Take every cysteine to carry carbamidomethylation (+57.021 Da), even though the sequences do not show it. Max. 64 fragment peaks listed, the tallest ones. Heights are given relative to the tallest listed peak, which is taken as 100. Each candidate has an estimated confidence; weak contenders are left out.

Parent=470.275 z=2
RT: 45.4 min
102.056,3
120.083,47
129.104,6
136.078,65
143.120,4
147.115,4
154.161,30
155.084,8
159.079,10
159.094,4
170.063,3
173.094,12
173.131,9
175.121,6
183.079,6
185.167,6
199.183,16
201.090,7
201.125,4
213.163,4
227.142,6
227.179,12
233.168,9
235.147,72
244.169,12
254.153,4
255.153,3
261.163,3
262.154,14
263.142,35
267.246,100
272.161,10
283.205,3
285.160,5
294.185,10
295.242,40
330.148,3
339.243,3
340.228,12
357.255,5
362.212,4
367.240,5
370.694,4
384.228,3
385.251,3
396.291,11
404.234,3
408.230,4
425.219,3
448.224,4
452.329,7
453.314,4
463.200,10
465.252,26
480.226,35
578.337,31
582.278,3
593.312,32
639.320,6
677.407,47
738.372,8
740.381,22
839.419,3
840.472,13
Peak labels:
120.08	Imm-F
129.10	y1-H2O
136.08	Imm-Y
147.12	y1
235.15	a2
263.14	b2
285.16	int IGN
294.19	y2
362.21	b3
384.23	int VIGN
408.23	y3
448.22	y4-NH3
465.25	y4
578.34	y5
677.41	y6
840.47	y7
Best candidate: VYVIGNFK
Probability: 99%
PTMs: none
Molecular formula: C46H70N10O11
Calculated mass: 938.5226 Da
Protein match: ParA family protein (RAK27_18570, A0AAW9K8Z1)
Protein positions: 6-13
Organism: Carnobacterium maltaromaticum
Precursor neutral mass: 938.535 Da
Order not fixed by the main ion series: none

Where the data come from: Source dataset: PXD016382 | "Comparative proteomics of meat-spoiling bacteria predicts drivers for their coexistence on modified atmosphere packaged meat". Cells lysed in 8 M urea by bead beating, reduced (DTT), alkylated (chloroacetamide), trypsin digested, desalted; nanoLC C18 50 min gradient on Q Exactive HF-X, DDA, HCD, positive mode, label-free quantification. The sample: material: bacterial cells; medium: meat simulation medium; time: exponential growth phase. Enzymatic digestion was performed using trypsin. Instrument: Q Exactive HF-X; fragmentation: HCD.